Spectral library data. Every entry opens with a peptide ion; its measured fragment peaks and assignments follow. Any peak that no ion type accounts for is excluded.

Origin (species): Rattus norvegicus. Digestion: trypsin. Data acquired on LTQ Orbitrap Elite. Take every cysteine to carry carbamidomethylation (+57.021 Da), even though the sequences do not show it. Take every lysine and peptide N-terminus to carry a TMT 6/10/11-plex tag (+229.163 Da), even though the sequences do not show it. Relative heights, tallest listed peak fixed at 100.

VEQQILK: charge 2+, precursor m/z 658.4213
102.055	7	imm E
230.170	100	cleaved tag
301.243	14	a1
329.239	17	b1
358.267	4	y1-H2O
376.276	49	y1
430.287	10	a2
458.281	27	b2
489.360	15	y2
558.349	6	a3
586.340	10	b3
602.443	8	y3
649.913	4	p-NH3^2
714.399	13	b4
827.482	9	b5
987.607	9	y6
Posterior probability: 99%

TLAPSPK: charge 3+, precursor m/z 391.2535
230.170	78	cleaved tag
237.168	29	y2^2
376.276	100	y1
473.328	77	y2
487.343	16	a3
515.339	83	b3
542.355	5	y3-H2O
560.361	14	y3
657.419	8	y4
Posterior probability: 85%

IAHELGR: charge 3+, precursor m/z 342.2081
102.055	8	imm E
110.071	100	imm H
158.093	10	y1-NH3
175.119	16	y1
215.114	12	y2-NH3
230.170	32	cleaved tag
232.141	10	y2
276.179	5	b3^2
315.259	14	a1
345.224	19	y3
386.299	8	a2
414.291	49	b2
456.259	5	y4-H2O
474.267	28	y4
Posterior probability: 98%

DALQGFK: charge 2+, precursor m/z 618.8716
101.071	7	imm Q
120.081	20	imm F
230.170	100	cleaved tag
345.197	48	b1
376.276	44	y1
388.240	17	a2
416.234	39	b2
501.324	12	a3
523.344	10	y2
529.318	31	b3
580.366	40	y3
610.359	8	p-NH3^2
629.380	6	a4
657.377	27	b4
691.397	6	y4-NH3
708.425	24	y4
714.399	14	b5
821.509	12	y5
833.473	6	a6
861.467	9	b6
892.546	17	y6
Posterior probability: 99%